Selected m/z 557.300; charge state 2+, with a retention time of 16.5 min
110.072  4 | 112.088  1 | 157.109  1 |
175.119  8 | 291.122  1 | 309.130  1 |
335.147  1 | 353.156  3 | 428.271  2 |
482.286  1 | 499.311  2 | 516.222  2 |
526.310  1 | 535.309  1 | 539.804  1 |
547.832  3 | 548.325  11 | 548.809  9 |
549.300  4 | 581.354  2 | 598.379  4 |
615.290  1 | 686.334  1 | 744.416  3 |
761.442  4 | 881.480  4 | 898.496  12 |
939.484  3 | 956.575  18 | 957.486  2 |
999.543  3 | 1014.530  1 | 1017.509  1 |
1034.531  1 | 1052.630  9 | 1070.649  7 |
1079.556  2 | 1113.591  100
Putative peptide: NTHYVAPRR [firm, 99%]
Modifications: none | Molecular formula: C48H76N18O13 | Matched intensity: 69% | Bond coverage: 7 of 8 | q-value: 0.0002 | Neutral mass: 1112.585 Da | Order taken from the database: P7-R8
Marked peaks: 175.119 is y1, 428.271 is y3, 499.311 is y4, 598.379 is y5, 761.442 is y6, 898.496 is y7, 999.543 is y8, 353.156 is b3, 516.222 is b4, 615.290 is b5, 686.334 is b6, 939.484 is b8, 157.109 is y1-H2O, 482.286 is y4-NH3, 581.354 is y5-NH3, 744.416 is y6-NH3, 881.480 is y7-NH3, 335.147 is b3-H2O, 1113.591 is parent, 110.072 is imm H, 112.088 is imm R-NH3

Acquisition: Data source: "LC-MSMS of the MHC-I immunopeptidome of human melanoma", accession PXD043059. The sample was prepared from Homo sapiens. Recorded for this sample: extract: MHC class I immunoprecipitated peptides. Enzyme: none (no digestion step). Run on orbitrap.